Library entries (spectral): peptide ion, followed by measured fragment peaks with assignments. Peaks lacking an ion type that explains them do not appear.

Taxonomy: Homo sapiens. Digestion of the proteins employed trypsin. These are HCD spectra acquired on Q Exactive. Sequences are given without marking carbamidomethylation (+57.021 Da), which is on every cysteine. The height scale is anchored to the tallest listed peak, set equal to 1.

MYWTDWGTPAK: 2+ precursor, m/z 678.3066
104.053/0.31 <imm. M> | 129.102/0.13 <y1-18> | 130.086/0.15 <y1-17> | 136.075/0.33 <imm. Y> | 147.112/0.29 <y1> | 159.091/0.93 <imm. W> | 267.115/1.00 <a2> | 295.111/0.12 <b2>
315.201/0.54 <y3> | 659.352/0.22 <y6> | 774.373/0.16 <y7> | 875.422/0.27 <y8> | 1043.487/0.08 <y9-18> | 1061.505/0.38 <y9>
Assignment confidence: near certain, 99%